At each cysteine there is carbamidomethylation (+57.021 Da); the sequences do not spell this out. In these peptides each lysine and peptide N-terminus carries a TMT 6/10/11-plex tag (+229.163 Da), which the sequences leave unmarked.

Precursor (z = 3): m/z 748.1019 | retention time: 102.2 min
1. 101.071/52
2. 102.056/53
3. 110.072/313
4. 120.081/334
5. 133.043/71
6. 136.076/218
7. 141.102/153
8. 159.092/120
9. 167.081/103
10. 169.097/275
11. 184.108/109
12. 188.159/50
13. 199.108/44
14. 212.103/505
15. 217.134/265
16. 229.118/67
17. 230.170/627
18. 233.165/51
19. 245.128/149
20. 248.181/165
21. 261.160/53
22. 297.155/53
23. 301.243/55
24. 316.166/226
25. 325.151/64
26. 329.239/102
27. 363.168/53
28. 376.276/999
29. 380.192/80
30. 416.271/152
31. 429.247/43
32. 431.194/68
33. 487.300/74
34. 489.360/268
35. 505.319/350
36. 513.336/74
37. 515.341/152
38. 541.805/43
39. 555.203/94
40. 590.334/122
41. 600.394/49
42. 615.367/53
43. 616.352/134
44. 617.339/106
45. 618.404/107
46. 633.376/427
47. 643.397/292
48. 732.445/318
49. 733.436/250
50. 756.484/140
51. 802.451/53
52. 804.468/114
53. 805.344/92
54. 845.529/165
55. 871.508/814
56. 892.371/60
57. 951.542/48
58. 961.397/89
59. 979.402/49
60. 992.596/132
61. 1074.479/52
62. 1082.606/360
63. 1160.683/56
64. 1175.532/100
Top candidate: VSVQLDPNPAFLVQEK
Posterior probability: 0.99
Modified residues: only the fixed ones | Chemical formula: C97[13C]8H170N22[15N]2O29 | Protein: Alpha-2-macroglobulin (A2M, A0A8C0PDB0) | Organism: Canis lupus | Neutral mass: 2241.284 Da
What each peak is: y1 at 376.28 | y2 at 505.32 | y3 at 633.38 | y4 at 732.45 | y5 at 845.53 | y6 at 992.60 | y8 at 1160.68 | b1 at 329.24 | b2 at 416.27 | b3 at 515.34 | b4 at 643.40 | b5 at 756.48 | b6 at 871.51 | b8 at 1082.61 | y3-H2O at 615.37 | y3-NH3 at 616.35 | b7-NH3 at 951.54 | a1 at 301.24 | internal PA-CO at 141.10 | internal PA at 169.10 | internal PN-CO at 184.11 | internal PN at 212.10 | internal LD at 229.12 | internal FL-CO at 233.17 | internal FL at 261.16 | internal PAF at 316.17 | internal PNPA at 380.19 | internal PAFL at 429.25 | imm Q at 101.07 | imm E at 102.06 | imm F at 120.08 | intact tag at 230.17

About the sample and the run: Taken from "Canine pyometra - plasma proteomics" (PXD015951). The sample was sourced from Canis lupus familiaris. Experimental condition: material: blood plasma. The digesting enzyme was trypsin. Spectrometer: Q Exactive Plus.